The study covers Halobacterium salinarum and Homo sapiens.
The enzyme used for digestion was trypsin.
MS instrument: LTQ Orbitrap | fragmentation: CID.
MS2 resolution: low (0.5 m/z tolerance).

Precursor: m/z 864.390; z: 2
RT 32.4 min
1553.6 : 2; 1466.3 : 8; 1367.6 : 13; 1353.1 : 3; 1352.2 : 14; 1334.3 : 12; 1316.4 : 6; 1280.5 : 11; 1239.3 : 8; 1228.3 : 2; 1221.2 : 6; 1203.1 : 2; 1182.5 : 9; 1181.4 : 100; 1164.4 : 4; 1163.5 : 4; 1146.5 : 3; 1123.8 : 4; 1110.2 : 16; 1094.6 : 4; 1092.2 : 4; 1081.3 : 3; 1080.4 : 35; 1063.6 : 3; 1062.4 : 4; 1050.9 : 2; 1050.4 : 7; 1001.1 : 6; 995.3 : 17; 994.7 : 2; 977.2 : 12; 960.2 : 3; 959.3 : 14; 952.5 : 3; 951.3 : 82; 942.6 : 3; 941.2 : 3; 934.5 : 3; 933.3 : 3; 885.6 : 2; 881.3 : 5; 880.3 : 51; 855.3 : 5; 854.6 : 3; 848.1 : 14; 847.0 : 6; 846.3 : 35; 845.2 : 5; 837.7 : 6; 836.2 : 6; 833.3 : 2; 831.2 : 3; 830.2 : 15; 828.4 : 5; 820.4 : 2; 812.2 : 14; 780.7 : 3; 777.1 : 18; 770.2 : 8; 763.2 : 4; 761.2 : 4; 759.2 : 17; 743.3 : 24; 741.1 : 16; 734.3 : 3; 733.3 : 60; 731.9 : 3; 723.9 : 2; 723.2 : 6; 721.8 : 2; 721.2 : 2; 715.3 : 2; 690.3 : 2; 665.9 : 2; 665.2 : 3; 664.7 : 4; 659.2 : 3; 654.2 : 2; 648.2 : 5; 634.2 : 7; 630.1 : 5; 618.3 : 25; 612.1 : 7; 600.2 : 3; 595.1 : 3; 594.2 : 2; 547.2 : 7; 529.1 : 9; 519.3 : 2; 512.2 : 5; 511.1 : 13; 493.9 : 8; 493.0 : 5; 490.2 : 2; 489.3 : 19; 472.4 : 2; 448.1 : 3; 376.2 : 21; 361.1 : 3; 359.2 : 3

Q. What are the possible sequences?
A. STGDSVTEAFDEINSR (very high)

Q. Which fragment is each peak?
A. 376.2 = y(3) | 489.3 = y(4) | 618.3 = y(5) | 733.3 = y(6) | 880.3 = y(7) | 951.3 = y(8) | 1080.4 = y(9) | 1181.4 = y(10) | 1280.5 = y(11) | 1367.6 = y(12) | 361.1 = b(4) | 448.1 = b(5) | 547.2 = b(6) | 648.2 = b(7) | 777.1 = b(8) | 848.1 = b(9) | 995.3 = b(10) | 1110.2 = b(11) | 1239.3 = b(12) | 1466.3 = b(14) | 1553.6 = b(15) | 600.2 = y(5)-H2O | 715.3 = y(6)-H2O | 933.3 = y(8)-H2O | 1062.4 = y(9)-H2O | 1163.5 = y(10)-H2O | 529.1 = b(6)-H2O | 630.1 = b(7)-H2O | 759.2 = b(8)-H2O | 830.2 = b(9)-H2O | 977.2 = b(10)-H2O | 519.3 = a(6) | 490.2 = y(4) isotope | 734.3 = y(6) isotope | 831.2 = b(9)-H2O isotope | 881.3 = y(7) isotope | 952.5 = y(8) isotope | 1063.6 = y(9)-H2O isotope | 1081.3 = y(9) isotope | 1182.5 = y(10) isotope

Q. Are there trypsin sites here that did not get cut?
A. No missed sites.

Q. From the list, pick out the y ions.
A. y3, y4, y5, y6, y7, y8, y9, y10, y11 and y12.

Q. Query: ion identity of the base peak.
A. m/z 1181.4 represents y(10), namely the last 10 residues (TEAFDEINSR), charge 1+.

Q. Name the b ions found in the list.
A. b4, b5, b6, b7, b8, b9, b10, b11, b12, b14 and b15.